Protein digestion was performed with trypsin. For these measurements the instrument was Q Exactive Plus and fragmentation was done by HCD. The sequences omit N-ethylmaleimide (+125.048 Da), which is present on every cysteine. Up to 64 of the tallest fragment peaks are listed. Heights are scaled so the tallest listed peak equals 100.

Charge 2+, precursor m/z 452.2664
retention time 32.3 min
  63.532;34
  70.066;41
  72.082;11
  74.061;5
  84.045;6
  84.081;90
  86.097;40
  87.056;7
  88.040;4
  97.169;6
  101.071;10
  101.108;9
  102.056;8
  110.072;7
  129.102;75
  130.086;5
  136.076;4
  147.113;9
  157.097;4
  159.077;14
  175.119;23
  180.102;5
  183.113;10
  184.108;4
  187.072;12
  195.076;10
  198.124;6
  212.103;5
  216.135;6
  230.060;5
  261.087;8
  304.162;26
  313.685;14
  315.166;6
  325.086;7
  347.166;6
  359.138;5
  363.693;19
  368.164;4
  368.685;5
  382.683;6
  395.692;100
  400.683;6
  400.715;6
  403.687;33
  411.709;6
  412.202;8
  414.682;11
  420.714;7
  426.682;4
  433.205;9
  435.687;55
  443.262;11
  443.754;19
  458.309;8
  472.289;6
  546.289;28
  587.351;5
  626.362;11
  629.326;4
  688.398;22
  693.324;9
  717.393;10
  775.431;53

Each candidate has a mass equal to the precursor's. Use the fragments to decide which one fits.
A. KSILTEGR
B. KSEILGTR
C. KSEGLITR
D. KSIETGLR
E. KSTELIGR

Select E (KSTELIGR). Count the b and y ions that match: 4 for A, 4 for B, 4 for C, 4 for D and 6 for E.

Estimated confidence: 0.99
What each peak is: 74.061 [T immonium]; 84.045 [E-H2O immonium]; 84.081 [K-NH3 immonium]; 86.097 [L/I immonium]; 101.108 [a1]; 102.056 [E immonium]; 175.119 [y1]; 198.124 [b2-H2O]; 216.135 [b2]; 443.262 [precursor-H2O 2+]; 443.754 [precursor-NH3 2+]; 458.309 [y4]; 587.351 [y5]; 688.398 [y6]; 775.431 [y7]
Probably mixed in: NPM(+15.99)LEER (2+), giving 212.103 [b2]; 304.162 [y2]; 359.138 [b3]; 433.205 [y3]; 546.289 [y4]; 693.324 [y5]